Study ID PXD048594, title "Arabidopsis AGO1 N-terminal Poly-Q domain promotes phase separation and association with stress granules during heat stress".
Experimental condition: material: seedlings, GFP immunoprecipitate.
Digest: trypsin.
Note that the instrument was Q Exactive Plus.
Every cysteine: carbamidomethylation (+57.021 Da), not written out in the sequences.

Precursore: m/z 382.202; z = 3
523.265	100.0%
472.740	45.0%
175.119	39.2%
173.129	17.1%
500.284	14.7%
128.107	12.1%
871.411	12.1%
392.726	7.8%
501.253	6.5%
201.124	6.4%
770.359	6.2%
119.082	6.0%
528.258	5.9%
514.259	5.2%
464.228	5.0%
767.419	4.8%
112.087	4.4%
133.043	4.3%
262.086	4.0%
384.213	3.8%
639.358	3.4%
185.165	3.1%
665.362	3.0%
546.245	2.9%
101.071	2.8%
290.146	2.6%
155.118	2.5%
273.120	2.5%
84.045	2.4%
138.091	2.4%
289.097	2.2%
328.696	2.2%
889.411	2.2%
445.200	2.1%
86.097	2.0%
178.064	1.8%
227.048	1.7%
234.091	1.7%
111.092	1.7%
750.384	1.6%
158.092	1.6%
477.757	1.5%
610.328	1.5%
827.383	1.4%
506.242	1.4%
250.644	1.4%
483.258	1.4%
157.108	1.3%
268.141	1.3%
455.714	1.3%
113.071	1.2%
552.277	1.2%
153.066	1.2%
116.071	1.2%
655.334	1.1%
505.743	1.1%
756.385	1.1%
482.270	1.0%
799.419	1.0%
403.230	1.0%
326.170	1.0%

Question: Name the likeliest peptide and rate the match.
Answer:
- VTCQRPIDR (confidence 99%)

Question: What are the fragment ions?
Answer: imm(Q-NH3) 84.045, imm(L/I) 86.097, imm(Q) 101.071, imm(R-NH3) 112.087, imm(C(cam)) 133.043, y1-H2O 157.108, y1-NH3 158.092, a2 173.129, y1 175.119, b2 201.124, int. TC-CO 234.091, y4^2 250.644, int. TC 262.086, y2-NH3 273.120, int. CQ 289.097, y2 290.146, int. PID 326.170, y5^2 328.696, y6-NH3^2 384.213, y6^2 392.726, y3 403.230, int. CQR 445.200, y7-NH3^2 464.228, y7^2 472.740, y4-H2O 482.270, y4-NH3 483.258, y4 500.284, y8-H2O^2 514.259, y8^2 523.265, int. TCQR 546.245, y5-NH3 639.358, y6-NH3 767.419

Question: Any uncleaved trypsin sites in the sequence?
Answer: Count: 0.

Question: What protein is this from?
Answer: Protein argonaute 1 (AGO1, O04379), residues 520 to 528 (shared; other genes: 2).